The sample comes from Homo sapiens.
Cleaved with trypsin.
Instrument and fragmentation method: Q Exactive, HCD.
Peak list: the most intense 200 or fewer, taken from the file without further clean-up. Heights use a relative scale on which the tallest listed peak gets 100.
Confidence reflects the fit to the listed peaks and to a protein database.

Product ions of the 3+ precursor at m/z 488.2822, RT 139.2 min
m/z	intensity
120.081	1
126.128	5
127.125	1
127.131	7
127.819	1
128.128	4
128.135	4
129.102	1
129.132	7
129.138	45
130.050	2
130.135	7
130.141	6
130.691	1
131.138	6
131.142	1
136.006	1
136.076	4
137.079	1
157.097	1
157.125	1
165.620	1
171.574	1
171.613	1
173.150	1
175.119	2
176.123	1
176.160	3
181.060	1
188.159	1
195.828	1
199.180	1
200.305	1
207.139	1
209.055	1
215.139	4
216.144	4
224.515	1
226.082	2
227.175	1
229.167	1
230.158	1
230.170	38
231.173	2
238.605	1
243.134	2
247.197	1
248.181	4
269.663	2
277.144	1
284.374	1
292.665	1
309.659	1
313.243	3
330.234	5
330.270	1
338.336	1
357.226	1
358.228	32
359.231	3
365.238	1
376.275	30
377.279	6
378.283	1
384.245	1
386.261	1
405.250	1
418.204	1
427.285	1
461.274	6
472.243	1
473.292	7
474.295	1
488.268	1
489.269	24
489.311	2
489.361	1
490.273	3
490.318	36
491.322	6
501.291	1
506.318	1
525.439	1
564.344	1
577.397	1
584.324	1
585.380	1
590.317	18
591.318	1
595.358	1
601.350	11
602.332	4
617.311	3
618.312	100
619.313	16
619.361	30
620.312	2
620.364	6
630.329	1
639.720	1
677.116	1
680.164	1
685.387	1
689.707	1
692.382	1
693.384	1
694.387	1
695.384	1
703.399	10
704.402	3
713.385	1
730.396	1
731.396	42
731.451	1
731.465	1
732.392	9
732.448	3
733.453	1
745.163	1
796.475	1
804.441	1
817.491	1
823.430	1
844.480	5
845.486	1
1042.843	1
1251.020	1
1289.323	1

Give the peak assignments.
reporter = 126.128 | reporter = 127.125 | reporter = 127.131 | reporter = 128.128 | reporter = 128.135 | reporter = 129.132 | reporter = 129.138 | reporter = 130.135 | reporter = 130.141 | reporter = 131.138 | reporter = 131.142 | LL-28 internal = 199.180 | EL-28 internal = 215.139 | LL internal = 227.175 | intact tag = 230.170 | intact tag iso1 = 231.173 | EL internal = 243.134 | a1 = 330.234 | b1 = 358.228 | b1 iso1 = 359.231 | y1 = 376.275 | y1 iso1 = 377.279 | y1 iso2 = 378.283 | a2 = 461.274 | b2-17 = 472.243 | y2-17 = 473.292 | y2-17 iso1 = 474.295 | y2 = 490.318 | y2 iso1 = 491.322 | a3 = 590.317 | a3 iso1 = 591.318 | y3-18 = 601.350 | y3-17 = 602.332 | b3 = 618.312 | b3 iso1 = 619.313 | y3 = 619.361 | b3 iso2 = 620.312 | y3 iso1 = 620.364 | a4 = 703.399 | a4 iso1 = 704.402 | b4-18 = 713.385 | b4 = 731.396 | y4 = 732.448 | y4 iso1 = 733.453 | b5 = 844.480 | b5 iso1 = 845.486

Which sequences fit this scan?
[+229.1629]-QMELLENK[+229.1629]
Certainty: 0.99

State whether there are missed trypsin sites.
Zero missed sites.

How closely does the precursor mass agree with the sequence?
A theoretical m/z of 488.2828 puts the error at -1.3 ppm.